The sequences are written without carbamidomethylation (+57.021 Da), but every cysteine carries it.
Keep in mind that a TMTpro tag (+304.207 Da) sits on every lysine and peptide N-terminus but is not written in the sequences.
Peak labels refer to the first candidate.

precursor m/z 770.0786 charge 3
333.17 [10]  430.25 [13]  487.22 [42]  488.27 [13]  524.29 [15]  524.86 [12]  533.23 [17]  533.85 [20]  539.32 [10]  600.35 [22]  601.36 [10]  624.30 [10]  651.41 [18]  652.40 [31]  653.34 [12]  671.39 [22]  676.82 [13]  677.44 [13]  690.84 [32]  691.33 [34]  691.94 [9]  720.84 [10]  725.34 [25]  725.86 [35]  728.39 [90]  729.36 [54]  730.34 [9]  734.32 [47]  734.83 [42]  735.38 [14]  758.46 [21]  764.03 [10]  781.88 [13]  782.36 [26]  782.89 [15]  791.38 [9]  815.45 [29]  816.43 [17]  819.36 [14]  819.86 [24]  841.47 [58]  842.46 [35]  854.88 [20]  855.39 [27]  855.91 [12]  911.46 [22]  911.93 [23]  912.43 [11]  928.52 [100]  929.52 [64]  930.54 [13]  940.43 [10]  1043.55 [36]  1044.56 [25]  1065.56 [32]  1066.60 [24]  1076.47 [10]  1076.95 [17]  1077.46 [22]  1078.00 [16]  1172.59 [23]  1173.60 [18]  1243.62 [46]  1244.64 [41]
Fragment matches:
y3+ +TGR 333.17
y4+ +P 430.25
y5+ +G 487.22
y6+ +L 600.35
y7+ +A 671.39
y8+ +G 728.39
y9+ +I 841.47
y11+ +HS 1065.56
y11++ 533.23
b2+ +AY 539.32
b3+ +L 652.40
b4+ +Y 815.45
b6+ +LD 1043.55
b7+ +E 1172.59
b8+ +A 1243.62
b10++ +HS 734.32
b11++ +I 791.38
b12++ +G 819.36
b13++ +A 855.39
b14++ +L 911.93
b15++ +G 940.43
b10-H2O++ 725.34
b11-H2O++ 781.88
a3+ or y13-H2O++ 624.30
y14++ or b9++ 690.84
y10+ or b5+ 928.52
p-H2O+++ 764.03
y5+ isotope 488.27
y6+ isotope 601.36
y8+ isotope 729.36
b4+ isotope 816.43
y9+ isotope 842.46
b6+ isotope 1044.56
y11+ isotope 1066.60
b7+ isotope 1173.60
b8+ isotope 1244.64
Suggested sequence: AYLYLDEAHSIGALGPTGR
Assignment confidence: secure, 99%
Modifications: only the fixed ones; Molecular formula: C98[13C]7H163N25[15N]2O31; Precursor mass error: -1.9 ppm; Intensity explained: 65%; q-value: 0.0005; Species: Homo sapiens; Observed mass: 2307.214 Da

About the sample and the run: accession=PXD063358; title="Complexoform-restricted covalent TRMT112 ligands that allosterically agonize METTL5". Organism of origin: Homo sapiens. Sample conditions: strain: Ramos; material: cells; extract: streptavidin enrichment of probe-labelled proteins (protein-directed ABPP); method: TMT multiplex, MS3, Orbitrap; multiplexed conditions: DMSO or competitors FWG-1A, FWG-1B, FWG-2A, FWG-2B (50 µM, 3 h) followed by alkyne probes FWG-3A, FWG-3B, FWG-4A, FWG-4B (10 µM, 1 h); fraction: 08. Protein cleavage by trypsin. Dissociation method: CID. Expect fragment mass errors of up to 0.5 m/z.